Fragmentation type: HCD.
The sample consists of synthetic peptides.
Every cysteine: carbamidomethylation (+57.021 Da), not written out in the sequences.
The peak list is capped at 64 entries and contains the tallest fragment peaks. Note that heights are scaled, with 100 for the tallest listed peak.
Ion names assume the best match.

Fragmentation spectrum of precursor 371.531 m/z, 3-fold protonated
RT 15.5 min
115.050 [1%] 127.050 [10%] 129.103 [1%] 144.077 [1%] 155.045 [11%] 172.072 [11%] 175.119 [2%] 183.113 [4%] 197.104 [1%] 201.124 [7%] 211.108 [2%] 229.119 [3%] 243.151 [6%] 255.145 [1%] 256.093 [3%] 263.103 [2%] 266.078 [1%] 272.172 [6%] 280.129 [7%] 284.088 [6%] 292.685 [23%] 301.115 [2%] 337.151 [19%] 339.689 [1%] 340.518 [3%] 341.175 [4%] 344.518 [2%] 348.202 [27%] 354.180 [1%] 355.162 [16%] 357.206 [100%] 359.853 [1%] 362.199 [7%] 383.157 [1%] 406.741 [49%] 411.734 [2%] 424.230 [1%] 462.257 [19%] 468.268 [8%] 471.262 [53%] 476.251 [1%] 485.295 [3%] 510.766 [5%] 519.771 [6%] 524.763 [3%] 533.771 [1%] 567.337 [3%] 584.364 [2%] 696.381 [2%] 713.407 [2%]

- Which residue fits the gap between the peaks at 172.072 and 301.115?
  Gap of 129.043 observed, consistent with residue mass 129.043 for glutamate (E).

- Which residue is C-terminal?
  Arginine (R).

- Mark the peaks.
  y1 +R (175.119); y2 +P (272.172); y4 +GR (485.295); y4(2+) (243.151); y5 +V (584.364); y5(2+) (292.685); y6 +E (713.407); y6(2+) (357.206); y7(2+) +V (406.741); y8(2+) +E (471.262); b2 +GN (172.072); b3 +E (301.115); y2-17 (255.145); y4-17 (468.268); y5-17 (567.337); y6-17 (696.381); y6-18(2+) (348.202); y8-18(2+) (462.257); y9-17(2+) (519.771); b2-17 (155.045); b3-17 (284.088); b4-17 (383.157); a2 (144.077); internal EV-28 (201.124); internal EV-18 (211.108); internal EV (229.119)

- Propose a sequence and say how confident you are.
  #1 GNEVEVGRPR [99%]

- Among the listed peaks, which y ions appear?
  y1, y2, y4, y5, y6, y7 and y8.